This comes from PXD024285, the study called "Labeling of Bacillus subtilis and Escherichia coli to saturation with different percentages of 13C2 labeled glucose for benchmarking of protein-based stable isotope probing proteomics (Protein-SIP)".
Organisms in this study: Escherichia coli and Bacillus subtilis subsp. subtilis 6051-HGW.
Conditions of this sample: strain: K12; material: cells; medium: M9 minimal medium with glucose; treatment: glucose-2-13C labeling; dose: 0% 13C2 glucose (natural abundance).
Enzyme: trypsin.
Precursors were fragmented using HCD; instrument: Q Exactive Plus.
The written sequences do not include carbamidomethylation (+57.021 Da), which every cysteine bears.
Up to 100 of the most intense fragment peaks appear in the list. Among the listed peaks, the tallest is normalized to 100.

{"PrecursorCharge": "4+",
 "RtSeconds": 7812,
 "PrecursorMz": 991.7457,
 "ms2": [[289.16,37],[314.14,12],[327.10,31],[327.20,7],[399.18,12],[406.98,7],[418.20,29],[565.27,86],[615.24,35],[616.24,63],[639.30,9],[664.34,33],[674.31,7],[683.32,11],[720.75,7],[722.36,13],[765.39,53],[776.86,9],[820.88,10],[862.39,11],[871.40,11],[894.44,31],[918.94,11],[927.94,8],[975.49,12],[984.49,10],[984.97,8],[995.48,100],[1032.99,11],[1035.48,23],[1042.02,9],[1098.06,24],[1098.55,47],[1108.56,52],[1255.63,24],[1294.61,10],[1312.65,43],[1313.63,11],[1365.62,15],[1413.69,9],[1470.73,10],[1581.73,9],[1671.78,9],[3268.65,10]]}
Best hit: TAPHPAFPTDMQAQFTLLNLVAEGTGFITETVFENR
Reliability: almost certain
Modified residues: none; Elemental formula: C179H271N45O55S; Calculated monoisotopic mass: 3962.9513 Da; Precursor mass error: +0.6 ppm; Matched intensity: 76%; Backbone bonds with an ion: 20 of 35; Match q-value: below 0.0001; From protein: UDP-N-acetylglucosamine 1-carboxyvinyltransferase (murA, Q8X9J9); Species: Escherichia coli; Observed mass: 3962.954 Da; Order not fixed by the main ion series: T1-F7, P8-D10, M11-A13, Q14-F15, N19-L20, V21-E23, N35-R36
Peak assignments: y2 +NR at 289.16; y3 +E at 418.20; y4 +F at 565.27; y5 +V at 664.34; y6 +T at 765.39; y7 +E at 894.44; y8 +T at 995.48; y9 +I at 1108.56; y10 +F at 1255.63; y11 +G at 1312.65; y12 +T at 1413.69; y13 +G at 1470.73; b7 at 722.36; b10 +PTD at 1035.48; b13 +MQA at 1365.62; b13(2+) at 683.32; b15(2+) +QF at 820.88; b16(2+) +T at 871.40; b17(2+) +L at 927.94; b18(2+) +L at 984.49; b20(2+) +NL at 1098.06; b13-H2O(2+) at 674.31; b16-H2O(2+) at 862.39; b17-H2O(2+) at 918.94; b18-H2O(2+) at 975.49; b19-NH3(2+) at 1032.99; int(PTD) at 314.14; int(NLV) at 327.20; b20(2+) 13C at 1098.55